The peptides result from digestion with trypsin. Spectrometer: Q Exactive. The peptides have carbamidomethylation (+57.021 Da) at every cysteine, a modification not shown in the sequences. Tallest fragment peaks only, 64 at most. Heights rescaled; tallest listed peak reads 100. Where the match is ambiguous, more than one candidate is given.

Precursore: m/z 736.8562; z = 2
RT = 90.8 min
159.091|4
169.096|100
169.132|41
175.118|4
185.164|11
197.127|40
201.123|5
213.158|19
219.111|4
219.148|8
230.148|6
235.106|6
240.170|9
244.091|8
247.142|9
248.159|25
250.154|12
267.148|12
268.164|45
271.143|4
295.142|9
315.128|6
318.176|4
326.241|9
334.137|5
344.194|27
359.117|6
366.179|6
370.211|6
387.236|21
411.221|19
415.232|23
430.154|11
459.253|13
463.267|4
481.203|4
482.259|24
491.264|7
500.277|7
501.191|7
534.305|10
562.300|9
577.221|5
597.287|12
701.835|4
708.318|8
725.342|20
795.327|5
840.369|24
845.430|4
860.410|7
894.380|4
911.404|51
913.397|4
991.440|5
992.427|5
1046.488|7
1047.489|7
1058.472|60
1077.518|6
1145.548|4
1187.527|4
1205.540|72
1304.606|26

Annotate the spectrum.
248.159 -> y2 | 411.221 -> y3 | 482.259 -> y4 | 597.287 -> y5 | 725.342 -> y6 | 840.369 -> y7 | 911.404 -> y8 | 1058.472 -> y9 | 1205.540 -> y10 | 1304.606 -> y11 | 169.096 -> b2 | 268.164 -> b3 | 415.232 -> b4 | 562.300 -> b5 | 991.440 -> b9 | 230.148 -> y2-H2O | 708.318 -> y6-NH3 | 894.380 -> y8-NH3 | 1187.527 -> y10-H2O | 250.154 -> b3-H2O | 240.170 -> a3 | 387.236 -> a4 | 534.305 -> a5 | 169.132 -> PV-CO internal | 197.127 -> PV internal | 219.111 -> FA internal | 219.148 -> VF-CO internal | 235.106 -> AY internal | 244.091 -> DQ internal | 247.142 -> VF internal | 267.148 -> FF-CO internal | 295.142 -> FF internal | 315.128 -> ADQ internal | 334.137 -> FAD internal | 344.194 -> PVF internal | 359.117 -> DQD internal | 366.179 -> FFA internal | 430.154 -> ADQD internal | 481.203 -> FFAD internal | 491.264 -> PVFF internal

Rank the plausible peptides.
- APVFFADQDAYTK | near certain, 99%

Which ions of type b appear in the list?
b2, b3, b4, b5 and b9.

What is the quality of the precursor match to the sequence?
Theoretical m/z 736.8564; mass error -0.3 ppm.